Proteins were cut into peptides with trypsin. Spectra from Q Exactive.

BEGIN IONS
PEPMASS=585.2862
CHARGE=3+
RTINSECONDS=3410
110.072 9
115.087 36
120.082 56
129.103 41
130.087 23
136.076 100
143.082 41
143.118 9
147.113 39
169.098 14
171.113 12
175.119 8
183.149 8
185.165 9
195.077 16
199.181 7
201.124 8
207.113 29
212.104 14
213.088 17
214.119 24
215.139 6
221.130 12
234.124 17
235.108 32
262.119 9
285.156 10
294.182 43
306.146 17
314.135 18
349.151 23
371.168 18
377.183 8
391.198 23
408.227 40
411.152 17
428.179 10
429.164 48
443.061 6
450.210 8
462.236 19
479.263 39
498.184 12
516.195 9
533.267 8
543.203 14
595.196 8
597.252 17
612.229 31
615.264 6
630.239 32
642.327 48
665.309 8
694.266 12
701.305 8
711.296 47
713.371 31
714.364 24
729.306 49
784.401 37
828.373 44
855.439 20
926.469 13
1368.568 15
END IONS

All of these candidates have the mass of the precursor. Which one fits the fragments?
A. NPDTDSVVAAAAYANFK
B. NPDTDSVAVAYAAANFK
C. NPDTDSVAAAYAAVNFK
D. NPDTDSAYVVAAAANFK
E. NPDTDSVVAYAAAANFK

Answer: A
The b and y ions that match come to 16 for A, 12 for B, 9 for C, 9 for D and 13 for E.

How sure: 0.99
Interpreted peaks: int(AA-CO) (115.087); Imm-F (120.082); y1-H2O (129.103); y1-NH3 (130.087); Imm-Y (136.076); int(AA) (143.082); int(VA-CO) (143.118); y1 (147.113); int(VA) (171.113); b2-NH3 (195.077); int(AY-CO) (207.113); b2 (212.104); int(PD) (213.088); int(AAA) (214.119); int(NF-CO) (234.124); int(AY) (235.108); int(NF) (262.119); int(AAAA) (285.156); y2 (294.182); int(AAY) (306.146); int(PDT) (314.135); int(YAN) (349.151); int(AAAY) (377.183); y3-NH3 (391.198); y3 (408.227); b4-NH3 (411.152); b4 (428.179); int(PDTD) (429.164); y4-NH3 (462.236); y4 (479.263); int(PDTDS) (516.195); b5 (543.203); b6-H2O (612.229); int(PDTDSV) (615.264); b6 (630.239); y5 (642.327); b7-H2O (711.296); y6 (713.371); y14²⁺ (714.364); b7 (729.306); y7 (784.401); b8 (828.373); y8 (855.439); y9 (926.469)